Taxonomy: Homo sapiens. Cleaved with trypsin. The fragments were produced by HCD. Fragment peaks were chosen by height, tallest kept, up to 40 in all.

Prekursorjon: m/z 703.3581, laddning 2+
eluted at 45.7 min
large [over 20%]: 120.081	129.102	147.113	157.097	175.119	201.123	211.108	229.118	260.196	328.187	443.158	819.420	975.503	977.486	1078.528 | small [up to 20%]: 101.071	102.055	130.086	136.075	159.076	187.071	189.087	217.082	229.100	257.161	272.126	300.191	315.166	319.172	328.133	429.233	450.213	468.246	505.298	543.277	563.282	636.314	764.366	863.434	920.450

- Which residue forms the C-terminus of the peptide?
  Residue: arginine (R).

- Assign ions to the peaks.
  y1 +R	175.119
y3 +GS	319.172
y4 +M	450.213
y6 +SV	636.314
y7 +Q	764.366
y8 +V	863.434
y10 +GG	977.486
y11 +T	1078.528
b2 +[+42.0106]-SV	229.118
b3 +V	328.187
b4 +T	429.233
b6 +GG	543.277
b2-H2O	211.108
b5-H2O	468.246
a1	102.055
a2	201.123
a3	300.191
int GV-CO	129.102
int GV	157.097
int TG	159.076
int VQS	315.166
imm(Q)	101.071

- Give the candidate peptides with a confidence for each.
  - [+42.0106]-SVVTGGVQSVMGSR, very high

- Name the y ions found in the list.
  y1, y3, y4, y6, y7, y8, y10 and y11.

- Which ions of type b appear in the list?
  b2, b3, b4 and b6.

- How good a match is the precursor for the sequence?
  The mass error is -1.0 ppm, as the calculated m/z is 703.3588.